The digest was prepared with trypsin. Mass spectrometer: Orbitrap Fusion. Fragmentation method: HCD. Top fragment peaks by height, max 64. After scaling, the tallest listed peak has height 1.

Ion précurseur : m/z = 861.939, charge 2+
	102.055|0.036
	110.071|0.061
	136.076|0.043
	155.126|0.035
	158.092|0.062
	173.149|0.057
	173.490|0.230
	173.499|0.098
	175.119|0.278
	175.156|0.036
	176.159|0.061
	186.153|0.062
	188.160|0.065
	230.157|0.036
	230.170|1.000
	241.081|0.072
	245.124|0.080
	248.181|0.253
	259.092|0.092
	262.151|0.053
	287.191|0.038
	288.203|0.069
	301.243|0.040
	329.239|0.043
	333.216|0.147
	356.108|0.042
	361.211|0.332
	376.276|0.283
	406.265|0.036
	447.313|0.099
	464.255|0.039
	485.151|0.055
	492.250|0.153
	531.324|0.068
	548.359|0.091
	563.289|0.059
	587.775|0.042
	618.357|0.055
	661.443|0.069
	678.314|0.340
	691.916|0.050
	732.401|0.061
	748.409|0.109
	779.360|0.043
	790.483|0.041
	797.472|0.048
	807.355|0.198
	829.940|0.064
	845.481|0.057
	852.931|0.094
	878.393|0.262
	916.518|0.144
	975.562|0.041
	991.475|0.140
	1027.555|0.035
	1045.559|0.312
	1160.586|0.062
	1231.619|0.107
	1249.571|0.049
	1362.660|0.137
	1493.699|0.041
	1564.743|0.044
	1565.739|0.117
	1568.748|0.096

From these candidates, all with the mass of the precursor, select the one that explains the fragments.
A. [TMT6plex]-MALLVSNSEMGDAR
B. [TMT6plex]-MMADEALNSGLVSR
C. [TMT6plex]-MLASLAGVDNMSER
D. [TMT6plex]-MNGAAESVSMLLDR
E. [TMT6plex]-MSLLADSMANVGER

[TMT6plex]-MMADEALNSGLVSR, choice B. How many b and y ions match? 3 for A, 19 for B, 4 for C, 3 for D and 3 for E.

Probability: 99%
Peak assignments: 102.06 is immonium E; 158.09 is y1-NH3+; 175.12 is y1+; 230.17 is cleaved tag; 245.12 is y2-NH3+; 262.15 is y2+; 333.22 is a1+; 361.21 is b1+; 464.26 is a2+; 492.25 is b2+; 531.32 is y5+; 563.29 is b3+; 618.36 is y6+; 678.31 is b4+; 732.40 is y7+; 779.36 is a5+; 807.36 is b5+; 845.48 is y8+; 852.93 is prec-H2O++; 878.39 is b6+; 916.52 is y9+; 991.48 is b7+; 1027.56 is y10-H2O+; 1045.56 is y10+; 1160.59 is y11+; 1231.62 is y12+; 1249.57 is b10+; 1362.66 is b11+